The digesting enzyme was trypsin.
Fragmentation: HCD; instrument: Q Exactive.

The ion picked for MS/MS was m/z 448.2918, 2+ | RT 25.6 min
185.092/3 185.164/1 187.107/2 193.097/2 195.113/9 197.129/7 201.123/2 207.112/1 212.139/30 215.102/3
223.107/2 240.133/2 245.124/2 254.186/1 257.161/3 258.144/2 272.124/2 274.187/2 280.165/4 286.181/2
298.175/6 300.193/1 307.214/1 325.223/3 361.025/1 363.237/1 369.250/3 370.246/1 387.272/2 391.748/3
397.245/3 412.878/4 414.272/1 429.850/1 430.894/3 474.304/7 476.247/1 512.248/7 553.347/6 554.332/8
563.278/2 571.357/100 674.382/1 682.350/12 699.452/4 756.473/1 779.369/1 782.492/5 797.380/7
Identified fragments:
571.357  y5
554.332  y5-NH3
197.129  b2
474.304  y4
298.175  int(PSL)
553.347  y5-H2O
699.452  y6
280.165  int(PSL-H2O)
257.161  y2-NH3
325.223  b3
397.245  int(PSLV)
185.092  int(PS)
286.181  y5^2
387.272  y3
274.187  y2
201.123  int(SL)
370.246  y3-NH3
307.214  b3-H2O
756.473  y7
300.193  int(SLV)
Proposed sequence: [Delta:H(2)C(2)]-LGKPSLVR, 70%